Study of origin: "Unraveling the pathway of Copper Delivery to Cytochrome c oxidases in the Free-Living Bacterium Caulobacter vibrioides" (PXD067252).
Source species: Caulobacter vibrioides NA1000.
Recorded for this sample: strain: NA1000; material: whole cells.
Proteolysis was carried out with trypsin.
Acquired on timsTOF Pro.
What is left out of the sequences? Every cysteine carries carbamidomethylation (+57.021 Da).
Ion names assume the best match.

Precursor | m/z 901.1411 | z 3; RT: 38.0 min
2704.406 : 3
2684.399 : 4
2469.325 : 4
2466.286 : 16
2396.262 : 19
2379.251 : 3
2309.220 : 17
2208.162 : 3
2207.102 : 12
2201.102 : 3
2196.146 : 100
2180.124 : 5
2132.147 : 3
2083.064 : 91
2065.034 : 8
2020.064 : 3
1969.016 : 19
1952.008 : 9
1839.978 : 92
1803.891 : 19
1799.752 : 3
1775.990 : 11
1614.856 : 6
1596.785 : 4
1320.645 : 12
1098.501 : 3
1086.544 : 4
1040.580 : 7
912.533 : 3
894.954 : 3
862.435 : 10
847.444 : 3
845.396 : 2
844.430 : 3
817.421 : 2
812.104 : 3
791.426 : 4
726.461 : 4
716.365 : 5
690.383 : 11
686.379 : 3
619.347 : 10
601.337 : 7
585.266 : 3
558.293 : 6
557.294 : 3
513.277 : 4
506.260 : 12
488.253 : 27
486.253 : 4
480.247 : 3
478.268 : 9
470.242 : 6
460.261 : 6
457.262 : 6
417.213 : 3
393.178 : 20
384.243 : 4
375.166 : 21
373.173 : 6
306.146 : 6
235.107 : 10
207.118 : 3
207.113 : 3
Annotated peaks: 207.113: a2; 235.107: b2; 306.146: b3; 375.166: b4-H2O; 393.178: b4; 478.268: a5; 488.253: b5-H2O; 506.260: b5; 601.337: b6-H2O; 619.347: b6; 716.365: b7-NH3; 726.461: y6; 844.430: b8-H2O; 845.396: b8-NH3; 862.435: b8; 912.533: y8; 1040.580: y10; 1614.856: y16; 1839.978: y18; 1952.008: y19-NH3; 1969.016: y19; 2065.034: y20-H2O; 2083.064: y20; 2132.147: y21-CH4SO; 2196.146: y21; 2309.220: y22; 2379.251: y23-NH3; 2396.262: y23
Interpretation: SFASIINEPQGAIM(+15.99)SVGAGEQRPVVK
Confidence: 90%
Also possible: none
Modifications: oxidation on M14; Calculated monoisotopic mass: 2700.3905 Da; Mass error: +4.1 ppm; Cleavages seen: 11 of 25; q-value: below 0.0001; Source protein: Acetyltransferase component of pyruvate dehydrogenase complex (CCNA_01803, A0A0H3C893); Position in protein: 358-383; Observed mass: 2700.401 Da